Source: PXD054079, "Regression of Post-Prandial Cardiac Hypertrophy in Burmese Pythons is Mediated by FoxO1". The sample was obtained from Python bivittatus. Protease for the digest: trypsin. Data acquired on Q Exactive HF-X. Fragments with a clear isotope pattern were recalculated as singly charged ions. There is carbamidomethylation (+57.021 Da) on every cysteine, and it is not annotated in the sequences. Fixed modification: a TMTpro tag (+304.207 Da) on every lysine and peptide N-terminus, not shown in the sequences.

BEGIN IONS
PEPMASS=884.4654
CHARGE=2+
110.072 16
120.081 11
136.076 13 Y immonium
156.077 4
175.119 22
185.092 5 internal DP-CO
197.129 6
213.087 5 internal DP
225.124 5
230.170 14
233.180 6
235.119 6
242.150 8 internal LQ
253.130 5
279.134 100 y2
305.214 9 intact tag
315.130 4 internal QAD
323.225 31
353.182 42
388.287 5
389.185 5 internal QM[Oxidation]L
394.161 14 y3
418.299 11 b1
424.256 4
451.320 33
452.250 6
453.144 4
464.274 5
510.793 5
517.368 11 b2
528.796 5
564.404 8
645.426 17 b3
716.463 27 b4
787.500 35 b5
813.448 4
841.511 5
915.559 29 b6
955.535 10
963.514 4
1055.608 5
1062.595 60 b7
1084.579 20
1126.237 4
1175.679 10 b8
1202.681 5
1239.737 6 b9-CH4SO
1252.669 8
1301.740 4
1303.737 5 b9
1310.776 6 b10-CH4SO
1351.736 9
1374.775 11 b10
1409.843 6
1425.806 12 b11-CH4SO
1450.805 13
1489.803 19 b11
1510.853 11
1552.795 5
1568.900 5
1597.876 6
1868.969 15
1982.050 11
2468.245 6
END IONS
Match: LVQAAQM[Oxidation]LQADPY
Posterior probability: 0.99
Also possible: none found
Elemental formula: C72[13C]7H127N17[15N]2O24S | Calculated mass: 1766.9198 Da | Bond coverage: 11 of 12 | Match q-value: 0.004 | Protein: Vinculin (VCL, A0A9F2N7E9) | Protein positions: 88-100 | Protein's organism: Python bivittatus | Measured neutral mass: 1766.916 Da | Cleavage: one end was not made by the enzyme | Order not fixed by the main ion series: P12-Y13